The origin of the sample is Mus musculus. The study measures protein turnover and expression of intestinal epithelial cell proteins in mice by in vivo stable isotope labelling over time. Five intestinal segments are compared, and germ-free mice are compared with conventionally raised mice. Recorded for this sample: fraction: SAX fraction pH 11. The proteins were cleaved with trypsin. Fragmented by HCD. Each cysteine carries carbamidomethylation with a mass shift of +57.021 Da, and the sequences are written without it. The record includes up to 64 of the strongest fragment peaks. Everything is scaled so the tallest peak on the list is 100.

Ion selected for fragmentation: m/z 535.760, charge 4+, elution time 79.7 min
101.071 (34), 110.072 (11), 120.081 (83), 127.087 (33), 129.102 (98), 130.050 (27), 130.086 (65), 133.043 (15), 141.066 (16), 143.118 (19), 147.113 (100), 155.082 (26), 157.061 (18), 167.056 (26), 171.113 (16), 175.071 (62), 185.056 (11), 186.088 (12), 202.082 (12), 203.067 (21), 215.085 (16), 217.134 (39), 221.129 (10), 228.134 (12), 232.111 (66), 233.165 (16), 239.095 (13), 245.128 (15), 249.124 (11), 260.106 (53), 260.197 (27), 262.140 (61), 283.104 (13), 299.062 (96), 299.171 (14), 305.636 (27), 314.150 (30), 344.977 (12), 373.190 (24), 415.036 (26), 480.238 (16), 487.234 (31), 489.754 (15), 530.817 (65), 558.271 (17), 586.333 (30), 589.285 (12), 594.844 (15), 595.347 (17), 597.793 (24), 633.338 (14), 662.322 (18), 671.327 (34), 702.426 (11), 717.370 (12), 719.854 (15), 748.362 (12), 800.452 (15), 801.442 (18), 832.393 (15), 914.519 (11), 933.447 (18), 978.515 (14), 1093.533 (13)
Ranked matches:
  CVINASGPFTDSVRKMDDK	99%
Theoretical neutral mass: 2139.0089 Da; Cleavages seen: 12 of 18; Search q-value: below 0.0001; Taxon: Mus musculus; Observed mass: 2139.011 Da; Order not fixed by the main ion series: C1-V2, S12-D17
Assignments: 120.081 = imm(F), 129.102 = y1-H2O+, 130.086 = y1-NH3+, 133.043 = a1+, 147.113 = y1+, 232.111 = a2+, 260.106 = b2+, 262.140 = y2+, 299.171 = internal INA, 373.190 = b3+, 480.238 = y12+++, 487.234 = b4+, 489.754 = y8++, 558.271 = b5+, 589.285 = y10-NH3++, 597.793 = y10++, 662.322 = y11-H2O++, 671.327 = y11++, 719.854 = y12++, 748.362 = y13++, 1093.533 = y9+